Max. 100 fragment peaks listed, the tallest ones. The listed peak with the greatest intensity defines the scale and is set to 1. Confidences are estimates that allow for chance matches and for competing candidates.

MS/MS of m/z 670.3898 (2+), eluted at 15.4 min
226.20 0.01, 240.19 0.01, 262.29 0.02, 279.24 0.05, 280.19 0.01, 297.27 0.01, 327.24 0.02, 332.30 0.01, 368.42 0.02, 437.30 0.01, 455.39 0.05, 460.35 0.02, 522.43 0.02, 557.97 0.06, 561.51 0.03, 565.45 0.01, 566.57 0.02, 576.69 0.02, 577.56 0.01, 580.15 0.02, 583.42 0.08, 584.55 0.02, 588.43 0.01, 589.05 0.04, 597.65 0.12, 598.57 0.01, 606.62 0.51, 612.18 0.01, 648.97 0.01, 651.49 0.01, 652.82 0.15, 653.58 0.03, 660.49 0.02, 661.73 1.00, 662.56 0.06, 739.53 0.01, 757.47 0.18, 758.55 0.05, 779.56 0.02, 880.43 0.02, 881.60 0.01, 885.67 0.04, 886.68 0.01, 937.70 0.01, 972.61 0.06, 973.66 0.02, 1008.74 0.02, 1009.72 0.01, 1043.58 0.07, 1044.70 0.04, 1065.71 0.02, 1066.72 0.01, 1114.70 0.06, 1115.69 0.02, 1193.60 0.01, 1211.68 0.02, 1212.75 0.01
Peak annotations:
561.51	y5
757.47	y7
885.67	y8
972.61	y9
1043.58	y10
522.43	y10(2+)
1114.70	y11
557.97	y11(2+)
1211.68	y12
606.62	y12(2+)
455.39	b5
583.42	b6
779.56	b8
279.24	b3-18
597.65	b12(2+) or y12-18(2+)
661.73	prec-18(2+)
584.55	b6 13C
758.55	y7 13C
886.68	y8 13C
973.66	y9 13C
1044.70	y10 13C
1115.69	y11 13C
1212.75	y12 13C
Putative peptide: KPAASKPVTQGQK
Match confidence: firm, 99%
Mods: none
Molecular formula: C58H102N18O18
Calculated mass: 1338.7619 Da
Bonds covered: 7 of 12
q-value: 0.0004
Measured neutral mass: 1338.765 Da
Order not shown by the fragments: P7-V8, T9-K13

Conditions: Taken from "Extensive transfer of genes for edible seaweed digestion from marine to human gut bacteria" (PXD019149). Species sampled: Bacteroides thetaiotaomicron. Recorded for this sample: strain: 3731. Proteins were subjected to digestion with trypsin. Fragmentation was carried out by CID, with LTQ Orbitrap Classic as the instrument. Fragment m/z values are accurate only to about 0.5.